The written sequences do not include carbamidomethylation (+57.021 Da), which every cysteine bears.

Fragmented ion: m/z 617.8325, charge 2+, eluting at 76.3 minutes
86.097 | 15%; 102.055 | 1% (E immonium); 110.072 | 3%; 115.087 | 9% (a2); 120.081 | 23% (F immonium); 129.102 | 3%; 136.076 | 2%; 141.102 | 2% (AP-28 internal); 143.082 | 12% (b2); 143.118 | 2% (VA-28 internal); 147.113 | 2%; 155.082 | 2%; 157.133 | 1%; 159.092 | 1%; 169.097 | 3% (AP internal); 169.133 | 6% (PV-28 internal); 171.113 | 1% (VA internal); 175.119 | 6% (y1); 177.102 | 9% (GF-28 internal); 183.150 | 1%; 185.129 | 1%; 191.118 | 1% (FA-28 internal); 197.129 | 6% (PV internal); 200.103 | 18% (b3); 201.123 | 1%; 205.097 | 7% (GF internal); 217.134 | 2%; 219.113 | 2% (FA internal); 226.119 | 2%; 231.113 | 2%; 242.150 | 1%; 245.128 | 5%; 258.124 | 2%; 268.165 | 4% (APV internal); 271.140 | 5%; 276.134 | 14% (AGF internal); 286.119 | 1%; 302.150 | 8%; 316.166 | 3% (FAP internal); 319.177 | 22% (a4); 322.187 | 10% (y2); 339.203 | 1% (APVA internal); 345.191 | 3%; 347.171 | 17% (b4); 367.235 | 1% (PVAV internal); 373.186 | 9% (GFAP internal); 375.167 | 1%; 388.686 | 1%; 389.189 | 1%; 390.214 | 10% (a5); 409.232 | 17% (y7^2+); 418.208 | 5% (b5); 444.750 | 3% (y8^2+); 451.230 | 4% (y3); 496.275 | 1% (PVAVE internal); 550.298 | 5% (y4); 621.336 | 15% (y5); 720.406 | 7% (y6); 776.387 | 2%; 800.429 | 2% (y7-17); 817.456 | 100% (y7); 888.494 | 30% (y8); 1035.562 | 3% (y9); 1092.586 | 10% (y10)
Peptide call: AAGFAPVAVEFR, probability 99%
Modifications: none; Elemental formula: C58H87N15O15; Mass error: -0.1 ppm; Matched intensity: 85%; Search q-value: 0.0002; Measured neutral mass: 1233.650 Da

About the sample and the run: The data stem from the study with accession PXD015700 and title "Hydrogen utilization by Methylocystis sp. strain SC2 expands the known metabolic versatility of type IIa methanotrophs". Organism of origin: Methylocystis hydrogenophila. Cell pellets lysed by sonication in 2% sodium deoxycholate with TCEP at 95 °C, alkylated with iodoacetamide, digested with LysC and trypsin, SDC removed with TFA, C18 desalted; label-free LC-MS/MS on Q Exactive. Recorded for this sample: strain: SC2; material: cells. Proteins were digested with trypsin. Spectrometer: Q Exactive.